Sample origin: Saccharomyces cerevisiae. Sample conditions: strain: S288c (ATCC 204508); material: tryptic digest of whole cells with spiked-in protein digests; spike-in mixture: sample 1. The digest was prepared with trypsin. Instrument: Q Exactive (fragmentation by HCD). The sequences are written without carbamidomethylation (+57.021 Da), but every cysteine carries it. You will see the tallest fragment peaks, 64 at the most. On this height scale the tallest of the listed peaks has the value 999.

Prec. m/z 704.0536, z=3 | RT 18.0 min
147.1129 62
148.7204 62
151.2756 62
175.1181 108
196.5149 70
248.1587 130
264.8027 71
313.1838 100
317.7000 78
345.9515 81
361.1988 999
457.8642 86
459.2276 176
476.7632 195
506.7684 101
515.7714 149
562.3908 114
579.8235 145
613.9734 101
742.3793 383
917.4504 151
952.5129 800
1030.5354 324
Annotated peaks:
147.1129,y1 +K
248.1587,y2 +T
742.3793,y7
952.5129,y9 +PL
476.7632,y9 2+
917.4504,b8
459.2276,b8 2+
1030.5354,b9 +L
515.7714,b9 2+
579.8235,b10 2+ +K
506.7684,b9-H2O 2+
313.1838,internal LAQ
Potential peptides:
- KKGHHEAELKPLAQSHATK (90%)
PTMs: none; Elemental formula: C92H152N30O27; Precursor error: -2.5 ppm; Explained intensity: 60%; Cleavages seen: 6 of 18; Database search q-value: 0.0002; From protein: Myoglobin (MB, P68082); Observed mass: 2109.139 Da; Order taken from the database: K1-E8, P11-L12, A13-A17